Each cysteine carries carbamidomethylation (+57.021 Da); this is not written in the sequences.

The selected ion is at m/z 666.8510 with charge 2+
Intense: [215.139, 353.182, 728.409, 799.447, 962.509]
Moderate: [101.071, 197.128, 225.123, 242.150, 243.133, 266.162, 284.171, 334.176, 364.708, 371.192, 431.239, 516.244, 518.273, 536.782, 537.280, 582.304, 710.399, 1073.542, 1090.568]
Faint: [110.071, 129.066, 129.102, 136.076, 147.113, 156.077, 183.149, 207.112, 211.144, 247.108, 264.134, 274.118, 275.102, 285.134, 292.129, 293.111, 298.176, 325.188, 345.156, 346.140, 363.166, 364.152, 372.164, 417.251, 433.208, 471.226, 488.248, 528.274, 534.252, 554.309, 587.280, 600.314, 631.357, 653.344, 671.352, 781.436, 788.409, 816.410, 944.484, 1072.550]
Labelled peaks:
101.07: imm Q
110.07: imm H
129.10: y1-18
136.08: imm Y
147.11: y1
183.15: internal-PL-28
211.14: internal-PL
215.14: a2
225.12: b2-18
242.15: internal-IQ
243.13: b2
264.13: internal-QY-28
266.16: y2-18
284.17: y2
285.13: internal-FH
292.13: internal-QY
298.18: internal-PLS
353.18: b3-18
363.17: internal-QYA
364.71: y6^2+
371.19: b3
372.16: internal-SFH
431.24: y3
516.24: b4-18
518.27: y4
534.25: b4
536.78: y9-18^2+
582.30: internal-PLSFH
587.28: b5-18
631.36: y5
710.40: y6-18
728.41: y6
781.44: y7-18
799.45: y7
962.51: y8
1072.55: y9-18
1073.54: y9-17
1090.57: y9
Hits:
#1 EIQYAPLSFHK (almost certain, 99%)
Chemical formula: C63H93N15O17
Precursor mass error: +0.0 ppm
Cleavages seen: 9 of 10

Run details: Recorded for this sample: run type: standard. Fragment ions were generated by HCD. No biological sample was used; the peptides were synthesised.